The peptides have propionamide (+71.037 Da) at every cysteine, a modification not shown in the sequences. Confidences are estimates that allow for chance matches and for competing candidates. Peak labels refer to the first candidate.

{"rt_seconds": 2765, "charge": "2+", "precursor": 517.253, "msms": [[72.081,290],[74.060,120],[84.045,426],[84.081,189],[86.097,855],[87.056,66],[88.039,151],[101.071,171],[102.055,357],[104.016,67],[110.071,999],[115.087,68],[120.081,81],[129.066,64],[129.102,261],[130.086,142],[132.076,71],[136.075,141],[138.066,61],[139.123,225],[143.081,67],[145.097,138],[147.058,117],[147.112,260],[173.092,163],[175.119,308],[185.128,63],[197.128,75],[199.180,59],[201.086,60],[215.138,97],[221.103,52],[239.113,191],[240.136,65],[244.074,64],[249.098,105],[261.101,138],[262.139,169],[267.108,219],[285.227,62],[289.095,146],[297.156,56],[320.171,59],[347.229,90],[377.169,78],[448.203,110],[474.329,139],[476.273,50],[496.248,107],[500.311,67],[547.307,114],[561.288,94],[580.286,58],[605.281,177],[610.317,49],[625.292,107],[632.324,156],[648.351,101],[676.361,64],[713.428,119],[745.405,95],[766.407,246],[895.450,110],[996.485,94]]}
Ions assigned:
- y1+, 147.112
- y2+, 262.139
- y3+, 377.169
- y4+, 448.203
- y5+, 561.288
- y6+, 632.324
- y7+, 745.405
- b2+, 289.095
- y1-H2O+, 129.102
- y1-NH3+, 130.086
- a1+, 87.056
- a2+, 261.101
- Imm-K-NH3, 84.081
- Imm-L/I, 86.097
- Imm-D, 88.039
Sequence: NCLALADDK
Confidence in the match: confident, 99%
Mods: only the fixed ones | Monoisotopic mass: 1032.4910 Da | Share of listed intensity explained: 30% | Backbone bonds with an ion: 7 of 8 | From protein: Core histone macro-H2A.1 (MACROH2A1, O75367) | Residues: 293-301 | Taxon: Homo sapiens

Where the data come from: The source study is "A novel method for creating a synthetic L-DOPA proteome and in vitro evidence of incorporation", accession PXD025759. Taxon: Homo sapiens. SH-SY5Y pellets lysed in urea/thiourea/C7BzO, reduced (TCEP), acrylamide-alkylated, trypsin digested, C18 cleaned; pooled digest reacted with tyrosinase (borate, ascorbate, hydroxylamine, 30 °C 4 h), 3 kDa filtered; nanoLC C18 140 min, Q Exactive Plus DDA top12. Conditions of this sample: strain: SH-SY5Y; material: cell lysate tryptic digest (pooled, untreated cells); treatment: none (unconverted control digest); dose: none. The digestion used trypsin.